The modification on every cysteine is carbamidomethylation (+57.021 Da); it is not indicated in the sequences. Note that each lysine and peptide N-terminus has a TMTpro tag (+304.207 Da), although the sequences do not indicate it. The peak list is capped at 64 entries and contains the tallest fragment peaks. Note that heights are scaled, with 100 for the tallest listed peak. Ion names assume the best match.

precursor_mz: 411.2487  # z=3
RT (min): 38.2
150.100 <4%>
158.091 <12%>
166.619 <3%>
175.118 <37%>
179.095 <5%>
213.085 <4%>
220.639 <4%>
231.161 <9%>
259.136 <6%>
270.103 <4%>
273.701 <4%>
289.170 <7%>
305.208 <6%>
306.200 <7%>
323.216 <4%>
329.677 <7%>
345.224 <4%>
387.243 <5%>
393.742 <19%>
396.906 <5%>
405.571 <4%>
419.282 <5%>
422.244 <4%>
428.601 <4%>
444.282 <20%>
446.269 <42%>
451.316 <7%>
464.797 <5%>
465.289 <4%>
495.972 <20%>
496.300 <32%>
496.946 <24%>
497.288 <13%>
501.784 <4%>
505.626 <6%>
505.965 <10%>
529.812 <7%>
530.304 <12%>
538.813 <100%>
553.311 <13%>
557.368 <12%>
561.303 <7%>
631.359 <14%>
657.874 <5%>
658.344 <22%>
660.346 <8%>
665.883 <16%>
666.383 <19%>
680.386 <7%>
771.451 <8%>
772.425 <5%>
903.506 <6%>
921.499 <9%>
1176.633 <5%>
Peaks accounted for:
* 158.09 = y1-17
* 175.12 = y1
* 231.16 = b1^2
* 259.14 = y2-17
* 329.68 = y6^2
* 393.74 = b4^2
* 405.57 = p-17^3
* 446.27 = y4
* 557.37 = b2-17
* 561.30 = y5
* 658.34 = y6
Best candidate: RLPDGLTR
Confidence: 0.99
Modified residues: only the fixed ones
Calculated mass: 1230.7369 Da
Precursor error: -10.2 ppm
Intensity explained: 28%
Bond coverage: 5 of 7
Precursor neutral mass: 1230.724 Da
Residues the ladder does not order: G5-T7

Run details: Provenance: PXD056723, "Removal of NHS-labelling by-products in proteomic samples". Organisms in this study: Homo sapiens and Bos taurus. Conditions of this sample: strain: Expi293; material: cell line tryptic peptides; treatment: Tris quench. Proteins were cut into peptides with trypsin. Spectra from Orbitrap Ascend, fragmentation method HCD.